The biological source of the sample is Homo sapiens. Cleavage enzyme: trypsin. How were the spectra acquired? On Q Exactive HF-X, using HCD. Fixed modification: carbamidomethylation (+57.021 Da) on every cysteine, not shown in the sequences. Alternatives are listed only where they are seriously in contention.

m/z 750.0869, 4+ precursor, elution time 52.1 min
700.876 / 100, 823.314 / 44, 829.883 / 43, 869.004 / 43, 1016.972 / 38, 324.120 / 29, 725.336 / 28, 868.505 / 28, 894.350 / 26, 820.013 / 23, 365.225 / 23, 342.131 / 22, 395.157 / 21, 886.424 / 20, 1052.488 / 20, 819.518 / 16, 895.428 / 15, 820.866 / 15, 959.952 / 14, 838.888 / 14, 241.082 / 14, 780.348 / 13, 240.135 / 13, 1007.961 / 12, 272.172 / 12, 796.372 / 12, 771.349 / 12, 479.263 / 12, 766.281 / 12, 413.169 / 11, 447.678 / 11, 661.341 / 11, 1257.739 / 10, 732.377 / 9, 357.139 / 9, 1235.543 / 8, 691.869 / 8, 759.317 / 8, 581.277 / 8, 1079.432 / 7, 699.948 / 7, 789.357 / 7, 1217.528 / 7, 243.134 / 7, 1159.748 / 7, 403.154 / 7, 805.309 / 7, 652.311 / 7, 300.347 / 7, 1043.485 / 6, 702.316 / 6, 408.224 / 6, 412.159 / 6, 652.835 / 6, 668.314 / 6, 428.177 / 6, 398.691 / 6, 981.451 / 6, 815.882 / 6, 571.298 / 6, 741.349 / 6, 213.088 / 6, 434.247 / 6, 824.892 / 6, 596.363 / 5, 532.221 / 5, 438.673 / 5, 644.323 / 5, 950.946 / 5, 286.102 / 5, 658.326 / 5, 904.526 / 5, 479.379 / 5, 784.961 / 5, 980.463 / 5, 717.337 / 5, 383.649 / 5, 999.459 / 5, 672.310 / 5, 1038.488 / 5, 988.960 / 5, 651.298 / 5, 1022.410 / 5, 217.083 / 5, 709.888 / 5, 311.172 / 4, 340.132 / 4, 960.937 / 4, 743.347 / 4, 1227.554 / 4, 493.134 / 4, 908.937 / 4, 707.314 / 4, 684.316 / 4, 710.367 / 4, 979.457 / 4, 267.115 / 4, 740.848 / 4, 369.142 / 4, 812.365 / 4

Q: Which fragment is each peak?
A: 365.23 y3 | 532.22 y4 | 340.13 y5 2+ | 383.65 y6 2+ | 823.31 y7 | 412.16 y7 2+ | 894.35 y8 | 447.68 y8 2+ | 1022.41 y10 | 1079.43 y11 | 217.08 b2 | 1235.54 b13 | 789.36 b17 2+ | 838.89 b18 2+ | 895.43 b19 2+ | 959.95 b20 2+ | 1016.97 b22 2+ | 1052.49 b23 2+ | 434.25 y4-H3PO4 | 581.28 y5-H3PO4 | 668.31 y6-H3PO4 | 725.34 y7-H3PO4 | 759.32 y7-CH4SO | 805.31 y7-H2O | 403.15 y7-H2O 2+ | 796.37 y8-H3PO4 | 398.69 y8-H3PO4 2+ | 438.67 y8-H2O 2+ | 981.45 y11-H3PO4 | 286.10 b3-H2O | 357.14 b4-H2O | 428.18 b5-H2O | 1217.53 b13-H2O | 780.35 b17-H2O 2+ | 829.88 b18-H2O 2+ | 886.42 b19-H2O 2+ | 950.95 b20-H2O 2+ | 979.46 b21-H2O 2+ | 1007.96 b22-H2O 2+ | 1043.49 b23-H2O 2+ | 243.13 internal LE

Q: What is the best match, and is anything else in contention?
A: ESSAAQAGSHATHPGTSVLEGGAAGSM[+15.9949]S[+79.9663]PSR[+6.0201]
Reliability: 98%

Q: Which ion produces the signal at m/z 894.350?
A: The peak at m/z 894.350 is assigned to y8, which represents the last 8 residues (AGSMSPSR), charge 1+.

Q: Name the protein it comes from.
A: NHS-like protein 1 (NHSL1, Q5SYE7), residues 1249 to 1279.